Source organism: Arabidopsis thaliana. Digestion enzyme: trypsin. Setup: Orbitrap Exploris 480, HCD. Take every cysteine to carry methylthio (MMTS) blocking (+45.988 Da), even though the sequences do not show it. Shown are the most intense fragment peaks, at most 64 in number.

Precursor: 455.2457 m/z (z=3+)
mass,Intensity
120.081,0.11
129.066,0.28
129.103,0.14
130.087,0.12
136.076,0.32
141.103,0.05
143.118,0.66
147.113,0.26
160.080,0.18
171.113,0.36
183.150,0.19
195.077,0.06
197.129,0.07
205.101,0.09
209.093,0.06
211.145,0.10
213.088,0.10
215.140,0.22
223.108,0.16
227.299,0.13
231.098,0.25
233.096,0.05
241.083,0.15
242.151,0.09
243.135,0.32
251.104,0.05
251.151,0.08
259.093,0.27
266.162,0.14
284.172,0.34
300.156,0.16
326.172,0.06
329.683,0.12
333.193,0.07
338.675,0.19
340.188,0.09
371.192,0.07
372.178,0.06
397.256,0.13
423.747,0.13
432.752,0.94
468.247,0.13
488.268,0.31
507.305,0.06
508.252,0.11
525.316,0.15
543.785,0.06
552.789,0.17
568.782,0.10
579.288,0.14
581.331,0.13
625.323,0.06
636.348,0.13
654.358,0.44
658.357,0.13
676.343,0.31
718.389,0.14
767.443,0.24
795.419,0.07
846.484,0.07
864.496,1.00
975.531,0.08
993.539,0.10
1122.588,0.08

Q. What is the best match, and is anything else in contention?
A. AGLEEPLEQIHK (secure)

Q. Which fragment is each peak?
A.
* 129.066 = b2
* 129.103 = y1-H2O
* 130.087 = y1-NH3
* 143.118 = internal GL-CO
* 147.113 = y1
* 171.113 = internal GL
* 183.150 = internal PL-CO
* 211.145 = internal PL
* 215.140 = internal LE-CO
* 231.098 = internal EE-CO
* 241.083 = internal EE-H2O
* 242.151 = b3
* 243.135 = internal LE
* 251.151 = internal IH
* 259.093 = internal EE
* 266.162 = y2-H2O
* 284.172 = y2
* 300.156 = internal GLE
* 340.188 = internal EPL
* 371.192 = b4
* 372.178 = internal LEE
* 397.256 = y3
* 423.747 = y7-H2O++
* 432.752 = y7++
* 468.247 = internal PLEQ
* 488.268 = y8-H2O++
* 507.305 = y4-H2O
* 508.252 = internal EQIH
* 525.316 = y4
* 552.789 = y9-H2O++
* 581.331 = internal PLEQI
* 636.348 = y5-H2O
* 654.358 = y5
* 718.389 = internal PLEQIH
* 767.443 = y6
* 846.484 = y7-H2O
* 864.496 = y7
* 975.531 = y8-H2O
* 993.539 = y8
* 1122.588 = y9

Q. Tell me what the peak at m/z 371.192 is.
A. What appears at m/z 371.192 is b4, namely the first 4 residues (AGLE), charge 1+.

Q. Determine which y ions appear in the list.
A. y1, y2, y3, y4, y5, y6, y7, y8 and y9.

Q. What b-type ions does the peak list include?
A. b2, b3 and b4.

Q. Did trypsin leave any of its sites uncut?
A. Count: 0.